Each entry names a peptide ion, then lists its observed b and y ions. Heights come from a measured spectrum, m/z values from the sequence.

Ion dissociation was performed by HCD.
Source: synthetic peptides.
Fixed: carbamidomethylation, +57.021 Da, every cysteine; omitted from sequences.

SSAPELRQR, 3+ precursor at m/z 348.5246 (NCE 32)
[399.733,999] y6(2+)
[435.251,619] y7(2+)
[286.685,549] y4(2+)
[478.767,450] y8(2+)
[175.119,200] y1
[175.071,130] b2
[351.206,100] y5(2+)
[303.178,90] y2
[798.458,70] y6
[572.363,50] y4
[701.405,50] y5

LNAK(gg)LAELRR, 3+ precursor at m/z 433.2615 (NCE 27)
[592.847,999] y9(2+)
[535.825,889] y8(2+)
[500.307,140] y7(2+)
[379.238,110] y6(2+)
[228.134,100] b2
[222.656,80] y3(2+)
[175.119,40] y1
[322.696,30] y5(2+)
[299.171,20] b3
[444.304,20] y3
[541.309,10] b4
[573.347,10] y4
[644.384,10] y5

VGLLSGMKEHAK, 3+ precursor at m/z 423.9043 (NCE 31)
[585.819,999] y11(2+)
[500.766,549] y9(2+)
[887.440,480] y8
[444.224,460] y8(2+)
[147.113,260] y1
[800.408,230] y7
[557.308,180] y10(2+)
[218.150,140] y2
[1000.524,130] y9
[157.097,120] b2
[355.209,100] y3
[484.251,100] y4
[400.708,90] y7(2+)
[612.346,70] y5
[743.387,60] y6
[270.181,30] b3
[372.197,10] y6(2+)